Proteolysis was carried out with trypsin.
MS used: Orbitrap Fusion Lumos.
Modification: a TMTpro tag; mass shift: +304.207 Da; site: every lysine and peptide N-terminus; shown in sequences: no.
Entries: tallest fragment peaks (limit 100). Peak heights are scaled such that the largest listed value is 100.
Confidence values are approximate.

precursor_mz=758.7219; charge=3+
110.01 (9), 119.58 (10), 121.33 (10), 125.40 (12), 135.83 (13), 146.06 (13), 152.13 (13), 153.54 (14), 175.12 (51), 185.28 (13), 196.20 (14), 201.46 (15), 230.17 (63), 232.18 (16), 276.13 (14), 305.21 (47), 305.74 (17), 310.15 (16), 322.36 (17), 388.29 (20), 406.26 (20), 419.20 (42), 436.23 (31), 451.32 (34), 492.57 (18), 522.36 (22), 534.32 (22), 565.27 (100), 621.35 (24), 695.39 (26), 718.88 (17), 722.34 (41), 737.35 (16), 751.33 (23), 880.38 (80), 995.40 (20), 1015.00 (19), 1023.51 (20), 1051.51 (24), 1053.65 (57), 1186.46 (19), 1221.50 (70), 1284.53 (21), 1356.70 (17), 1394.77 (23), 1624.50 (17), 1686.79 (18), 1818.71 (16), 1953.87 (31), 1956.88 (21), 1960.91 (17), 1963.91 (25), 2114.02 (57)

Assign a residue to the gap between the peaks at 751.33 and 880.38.
The gap amounts to 129.05; the matching residue is glutamate (E) at residue mass 129.04.

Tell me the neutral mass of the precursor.
2273.144 Da [(m/z − 1.00728) × 3].

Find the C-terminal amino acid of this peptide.
Residue: arginine (R).

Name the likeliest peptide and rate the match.
TQSKPEDEADEW(kyn)AR, probability 90%

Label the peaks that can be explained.
175.12: y1+, 305.21: tag ion, 406.26: b1+, 419.20: y3-NH3+, 436.23: y3+, 534.32: b2+, 565.27: y4+, 621.35: b3+, 751.33: y6+, 880.38: y7+, 995.40: y8+, 1015.00: b12++, 1053.65: b4+, 1221.50: y10+, 1394.77: b7+